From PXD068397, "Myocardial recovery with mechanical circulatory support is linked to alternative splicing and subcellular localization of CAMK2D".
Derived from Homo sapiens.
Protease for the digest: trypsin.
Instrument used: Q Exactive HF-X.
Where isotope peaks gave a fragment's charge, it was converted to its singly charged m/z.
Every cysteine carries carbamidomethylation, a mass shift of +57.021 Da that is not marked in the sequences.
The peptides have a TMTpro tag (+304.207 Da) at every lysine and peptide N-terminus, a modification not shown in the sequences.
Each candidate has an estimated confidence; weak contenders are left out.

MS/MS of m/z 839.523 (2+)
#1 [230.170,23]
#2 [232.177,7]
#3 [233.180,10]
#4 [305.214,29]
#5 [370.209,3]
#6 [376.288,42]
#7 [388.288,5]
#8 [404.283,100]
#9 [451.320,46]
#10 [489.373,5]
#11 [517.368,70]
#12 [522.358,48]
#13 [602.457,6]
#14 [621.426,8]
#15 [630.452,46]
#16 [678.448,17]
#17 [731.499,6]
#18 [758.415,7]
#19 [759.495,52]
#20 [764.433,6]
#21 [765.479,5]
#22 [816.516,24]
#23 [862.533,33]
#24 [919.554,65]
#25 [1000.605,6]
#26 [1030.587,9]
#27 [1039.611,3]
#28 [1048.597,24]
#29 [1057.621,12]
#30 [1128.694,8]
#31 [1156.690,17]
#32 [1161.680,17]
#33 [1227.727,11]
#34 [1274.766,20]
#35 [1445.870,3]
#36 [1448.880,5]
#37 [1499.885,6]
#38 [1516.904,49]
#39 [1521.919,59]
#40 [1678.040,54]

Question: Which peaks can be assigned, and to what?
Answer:
- 305.214: tag ion
- 376.288: a1
- 404.283: b1
- 451.320: y1
- 489.373: a2
- 517.368: b2
- 522.358: y2
- 602.457: a3
- 621.426: y3
- 630.452: b3
- 678.448: y4
- 731.499: a4
- 759.495: b4
- 765.479: y5
- 816.516: b5
- 862.533: y6
- 919.554: y7
- 1000.605: b7
- 1030.587: y8-H2O
- 1039.611: b8-H2O
- 1048.597: y8
- 1057.621: b8
- 1128.694: a9
- 1156.690: b9
- 1161.680: y9
- 1227.727: b10
- 1274.766: y10
- 1678.040: precursor

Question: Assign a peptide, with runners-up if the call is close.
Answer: VLLEGPSGVAK (very strong)

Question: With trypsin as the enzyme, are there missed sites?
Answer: It has none.